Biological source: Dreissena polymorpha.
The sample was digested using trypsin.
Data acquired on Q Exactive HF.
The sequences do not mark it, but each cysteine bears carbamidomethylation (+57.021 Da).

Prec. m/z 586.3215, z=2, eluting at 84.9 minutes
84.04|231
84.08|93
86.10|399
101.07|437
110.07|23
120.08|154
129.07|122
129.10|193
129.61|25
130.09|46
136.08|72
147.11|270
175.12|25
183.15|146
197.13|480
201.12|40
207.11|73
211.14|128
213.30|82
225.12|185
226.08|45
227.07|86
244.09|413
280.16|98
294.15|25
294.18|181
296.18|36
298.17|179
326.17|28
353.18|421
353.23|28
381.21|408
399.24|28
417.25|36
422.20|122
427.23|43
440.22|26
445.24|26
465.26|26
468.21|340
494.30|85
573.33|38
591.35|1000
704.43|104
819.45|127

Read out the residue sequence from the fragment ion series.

From precursor m/z 586.3215 and charge 2+, the neutral mass comes to 1170.628 Da.

We read the y series from the C-terminus, starting from water plus a proton (19.018):
y1 147.11: +128.09 = K
y2 294.18: +147.07 = F
y3 381.21: +87.03 = S
y4 494.30: +113.09 = L/I
y5 591.35: +97.05 = P
y6 704.43: +113.08 = L/I
y7 819.45: +115.02 = D
Subtracting the last y ion from MH+: 352.19 = a gap that this step does not resolve

Series: b; read from: N-terminus; start: a proton (1.007):
b? 225.12: +224.11 = a gap that this step does not resolve
b? 353.18: +128.06 = Q
b? 468.21: +115.03 = D

From these steps alone: [224.11]QDLPLSFK. L = Leu or Ile.

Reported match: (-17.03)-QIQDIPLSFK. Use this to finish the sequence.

224.11 Da is (-17.03)-QI, whose residues add up to 224.116.
Its calculated mass is 1170.628 Da, and the precursor gives 1170.628.

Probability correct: 99%
Peaks accounted for: 591.35 (y(5)) | 197.13 (a(2)) | 101.07 (imm. Q) | 353.18 (b(3)) | 244.09 (int. QD) | 381.21 (y(3)) | 86.10 (imm. L/I) | 468.21 (b(4)) | 147.11 (y(1)) | 84.04 (a(1)) | 129.10 (y(1)-H2O) | 225.12 (b(2)) | 294.18 (y(2)) | 298.17 (int. PLS) | 120.08 (imm. F) | 183.15 (int. IP-CO) | 211.14 (int. IP) | 819.45 (y(7)) | 704.43 (y(6)) | 280.16 (int. PLS-H2O) | 84.08 (imm. K-NH3) | 494.30 (y(4)) | 207.11 (b(2)-H2O) | 130.09 (y(1)-NH3) | 201.12 (int. LS) | 573.33 (y(5)-H2O) | 296.18 (y(5)++) | 326.17 (int. DIP) | 440.22 (a(4)) | 465.26 (y(8)-H2O++) | 445.24 (int. PLSF)